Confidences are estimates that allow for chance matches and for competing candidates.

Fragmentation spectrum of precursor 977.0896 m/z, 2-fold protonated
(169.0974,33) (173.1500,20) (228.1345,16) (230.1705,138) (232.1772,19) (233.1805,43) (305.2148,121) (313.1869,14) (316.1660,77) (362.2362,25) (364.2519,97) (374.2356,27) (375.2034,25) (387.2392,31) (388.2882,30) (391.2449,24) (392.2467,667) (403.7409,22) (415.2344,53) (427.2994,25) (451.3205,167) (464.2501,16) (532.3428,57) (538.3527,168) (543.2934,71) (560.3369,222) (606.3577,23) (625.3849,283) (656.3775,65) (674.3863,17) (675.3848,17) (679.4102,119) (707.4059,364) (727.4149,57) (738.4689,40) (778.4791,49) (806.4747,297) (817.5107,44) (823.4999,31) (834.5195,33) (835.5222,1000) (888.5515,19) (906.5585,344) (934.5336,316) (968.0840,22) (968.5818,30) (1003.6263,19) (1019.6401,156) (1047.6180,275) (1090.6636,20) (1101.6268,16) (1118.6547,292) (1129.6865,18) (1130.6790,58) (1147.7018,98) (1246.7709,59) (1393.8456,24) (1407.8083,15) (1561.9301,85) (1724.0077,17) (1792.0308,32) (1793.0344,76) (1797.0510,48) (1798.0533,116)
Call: [+304.2071]-SPAFVQLAPLSSK[+304.2071]
Reliability: almost certain, 99%
Molecular formula: C78[13C]14H151N17[15N]4O24; Monoisotopic mass: 1952.1592 Da; Precursor mass error: +2.8 ppm; Matched intensity: 86%; Bonds covered: 11 of 12; Source protein: Host cell factor 1 (HCFC1, P51610); Location: 1205-1217; Residues whose order the peaks leave open: P2-A3
Fragment ions:
(169.0974,33) [internal PA] (173.1500,20) [n/a] (228.1345,16) [internal VQ] (230.1705,138) [n/a] (232.1772,19) [n/a] (233.1805,43) [n/a] (305.2148,121) [whole tag] (313.1869,14) [internal QLA] (316.1660,77) [internal PAF] (362.2362,25) [n/a] (364.2519,97) [a1] (374.2356,27) [n/a] (375.2034,25) [internal FVQ] (387.2392,31) [n/a] (388.2882,30) [n/a] (391.2449,24) [n/a] (392.2467,667) [b1] (403.7409,22) [n/a] (415.2344,53) [internal PAFV] (427.2994,25) [n/a] (451.3205,167) [y1] (464.2501,16) [n/a] (532.3428,57) [a3] (538.3527,168) [y2] (543.2934,71) [internal PAFVQ] (560.3369,222) [b3] (606.3577,23) [n/a] (625.3849,283) [y3] (656.3775,65) [internal PAFVQL] (674.3863,17) [n/a] (675.3848,17) [n/a] (679.4102,119) [a4] (707.4059,364) [b4] (727.4149,57) [n/a] (738.4689,40) [y4] (778.4791,49) [a5] (806.4747,297) [b5] (817.5107,44) [y5-H2O] (823.4999,31) [n/a] (834.5195,33) [n/a] (835.5222,1000) [y5] (888.5515,19) [y6-H2O] (906.5585,344) [y6] (934.5336,316) [b6] (968.0840,22) [precursor-H2O++] (968.5818,30) [precursor-NH3++] (1003.6263,19) [n/a] (1019.6401,156) [y7] (1047.6180,275) [b7] (1090.6636,20) [a8] (1101.6268,16) [b8-NH3] (1118.6547,292) [b8] (1129.6865,18) [y8-H2O] (1130.6790,58) [y8-NH3] (1147.7018,98) [y8] (1246.7709,59) [y9] (1393.8456,24) [y10] (1407.8083,15) [n/a] (1561.9301,85) [y12] (1724.0077,17) [n/a] (1792.0308,32) [n/a] (1793.0344,76) [n/a] (1797.0510,48) [n/a] (1798.0533,116) [n/a]

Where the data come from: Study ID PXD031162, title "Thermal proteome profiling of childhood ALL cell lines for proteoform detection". The sample material stems from Homo sapiens. Recorded for this sample: material: cells; health: childhood B cell precursor acute lymphoblastic leukemia; extract: soluble protein after heat treatment; fraction: 57. Protein digestion was performed with trypsin. Fragmentation: HCD; instrument: Q Exactive HF.